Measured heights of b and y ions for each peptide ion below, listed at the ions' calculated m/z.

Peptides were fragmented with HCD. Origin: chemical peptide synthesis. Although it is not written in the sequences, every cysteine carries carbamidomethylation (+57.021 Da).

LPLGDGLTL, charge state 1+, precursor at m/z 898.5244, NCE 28
211.144  0.400 b2
496.277  0.750 b5
553.298  0.850 b6
575.304  0.370 y6
666.382  1.000 b7
767.430  0.520 b8
785.440  1.000 y8

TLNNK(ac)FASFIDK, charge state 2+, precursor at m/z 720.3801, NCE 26
147.113  0.090 y1
215.139  0.340 b2
262.140  0.360 y2
329.182  0.090 b3
375.224  0.160 y3
443.225  0.110 b4
499.271  0.040 y8^2
522.292  0.160 y4
556.293  0.080 y9^2
609.324  0.390 y5
613.314  0.810 y10^2
669.856  0.130 y11^2
680.361  0.500 y6
760.399  0.040 b6
827.430  1.000 y7
831.436  0.030 b7
918.468  0.020 b8
997.535  0.310 y8
1065.536  0.020 b9
1111.578  0.410 y9
1178.620  0.030 b10
1225.621  0.800 y10
1293.647  0.020 b11

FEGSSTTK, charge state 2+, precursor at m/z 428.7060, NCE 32
147.113  0.090 y1
248.160  0.160 y2
277.118  0.150 b2
334.140  0.010 b3
349.208  0.090 y3
436.240  0.060 y4
523.272  0.090 y5
580.294  1.000 y6
709.336  0.470 y7